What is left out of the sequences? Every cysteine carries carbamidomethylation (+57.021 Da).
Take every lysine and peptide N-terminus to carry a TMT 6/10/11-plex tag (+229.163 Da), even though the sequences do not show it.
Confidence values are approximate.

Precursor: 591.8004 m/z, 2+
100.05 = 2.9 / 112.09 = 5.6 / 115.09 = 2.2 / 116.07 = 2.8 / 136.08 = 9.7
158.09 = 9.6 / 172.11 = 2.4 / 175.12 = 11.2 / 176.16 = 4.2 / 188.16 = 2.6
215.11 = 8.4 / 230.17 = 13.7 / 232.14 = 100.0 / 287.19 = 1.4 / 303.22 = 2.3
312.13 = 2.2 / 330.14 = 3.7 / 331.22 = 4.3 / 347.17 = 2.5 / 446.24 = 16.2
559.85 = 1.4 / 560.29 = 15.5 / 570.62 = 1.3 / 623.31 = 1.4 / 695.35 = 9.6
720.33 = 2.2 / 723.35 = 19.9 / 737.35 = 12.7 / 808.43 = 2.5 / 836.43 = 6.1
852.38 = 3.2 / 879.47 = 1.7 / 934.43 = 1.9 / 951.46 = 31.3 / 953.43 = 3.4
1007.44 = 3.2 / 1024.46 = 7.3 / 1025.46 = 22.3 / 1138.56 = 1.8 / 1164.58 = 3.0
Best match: TDNYIDGR [99%]
Mods: only the fixed ones; Calculated monoisotopic mass: 1181.5880 Da; Share of listed intensity explained: 81%; Cleavages seen: 7 of 7; Protein's organism: Nematostella vectensis; Observed mass: 1181.586 Da
Fragment ions: 175.12 y1; 232.14 y2; 347.17 y3; 623.31 y5; 737.35 y6; 852.38 y7; 331.22 b1; 446.24 b2; 560.29 b3; 723.35 b4; 836.43 b5; 951.46 b6; 158.09 y1-NH3; 215.11 y2-NH3; 330.14 y3-NH3; 720.33 y6-NH3; 934.43 b6-NH3; 303.22 a1; 695.35 a4; 112.09 imm R-NH3; 136.08 imm Y; 230.17 tag ion

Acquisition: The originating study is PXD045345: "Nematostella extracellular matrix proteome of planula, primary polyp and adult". Material from Nematostella vectensis was analysed. Conditions of this sample: material: decellularized mesoglea (extracellular matrix). The proteins were cleaved with trypsin. Spectra were acquired on Q Exactive.